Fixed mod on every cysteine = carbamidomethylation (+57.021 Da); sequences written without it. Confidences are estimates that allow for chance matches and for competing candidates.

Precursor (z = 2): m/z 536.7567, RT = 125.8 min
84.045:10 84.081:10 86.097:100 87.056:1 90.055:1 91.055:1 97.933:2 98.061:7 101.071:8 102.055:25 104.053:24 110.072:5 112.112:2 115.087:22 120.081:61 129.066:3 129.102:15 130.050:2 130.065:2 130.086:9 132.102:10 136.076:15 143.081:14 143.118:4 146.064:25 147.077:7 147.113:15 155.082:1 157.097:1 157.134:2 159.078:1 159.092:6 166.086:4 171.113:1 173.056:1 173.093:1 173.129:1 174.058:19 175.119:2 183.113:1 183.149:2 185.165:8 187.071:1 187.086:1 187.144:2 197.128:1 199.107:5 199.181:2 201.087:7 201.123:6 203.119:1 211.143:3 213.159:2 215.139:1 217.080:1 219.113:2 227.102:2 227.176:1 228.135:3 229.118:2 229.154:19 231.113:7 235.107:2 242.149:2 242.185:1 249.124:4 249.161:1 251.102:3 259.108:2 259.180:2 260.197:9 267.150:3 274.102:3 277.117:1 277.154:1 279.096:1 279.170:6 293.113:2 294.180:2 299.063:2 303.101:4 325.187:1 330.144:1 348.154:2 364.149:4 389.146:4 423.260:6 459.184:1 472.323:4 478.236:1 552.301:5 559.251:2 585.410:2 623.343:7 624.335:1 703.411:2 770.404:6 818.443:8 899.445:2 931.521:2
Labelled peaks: 147.113 y1 +K; 260.197 y2 +I; 423.260 y3 +Y; 552.301 y4 +E; 623.343 y5 +A; 770.404 y6 +F; 899.445 y7 +E; 174.058 b1 +[Acetyl]-M; 303.101 b2 +E; 129.102 y1-H2O; 130.086 y1-NH3; 242.185 y2-H2O; 146.064 a1; 173.093 int AE-CO; 201.087 int AE; 219.113 int FA; 249.124 int EF-CO; 249.161 int YI-CO; 259.108 int EF-H2O; 277.117 int EF; 277.154 int YI; 293.113 int EY; 330.144 int EFA-H2O; 348.154 int EFA; 364.149 int AEY; 84.045 immonium E-H2O; 84.081 immonium K-NH3; 86.097 immonium L/I; 102.055 immonium E; 104.053 immonium M; 120.081 immonium F; 136.076 immonium Y
Top hit: [Acetyl]-MEFAEYIK - very strong, 99%
Modified residues: acetylation on the N-terminus; Molecular formula: C50H73N9O15S; Calculated monoisotopic mass: 1071.4947 Da; Mass error: +3.9 ppm; Share of listed intensity explained: 62%; Bond coverage: 7 of 7; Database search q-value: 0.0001; Taxon: Nematostella vectensis; Residues the ladder does not order: none

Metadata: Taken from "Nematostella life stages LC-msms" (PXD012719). The sample under study is from Nematostella vectensis. The peptides result from digestion with trypsin. Note that the data were acquired on Q Exactive with HCD fragmentation.